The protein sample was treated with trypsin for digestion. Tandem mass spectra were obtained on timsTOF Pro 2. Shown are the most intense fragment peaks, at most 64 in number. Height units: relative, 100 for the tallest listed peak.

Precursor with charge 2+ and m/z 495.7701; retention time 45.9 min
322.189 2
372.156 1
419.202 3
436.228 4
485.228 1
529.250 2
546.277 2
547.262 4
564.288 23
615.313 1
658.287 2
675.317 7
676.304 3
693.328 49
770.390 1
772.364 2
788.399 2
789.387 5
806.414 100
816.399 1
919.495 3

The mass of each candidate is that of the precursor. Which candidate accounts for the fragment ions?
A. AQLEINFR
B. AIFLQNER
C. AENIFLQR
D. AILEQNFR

Selected: D, AILEQNFR. Totals of matched b and y ions: 3 for A, 2 for B, 1 for C and 6 for D.

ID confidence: confident, 99%
Ion assignments:
322.189	y2
419.202	y3-17
436.228	y3
546.277	y4-18
547.262	y4-17
564.288	y4
675.317	y5-18
676.304	y5-17
693.328	y5
788.399	y6-18
789.387	y6-17
806.414	y6
919.495	y7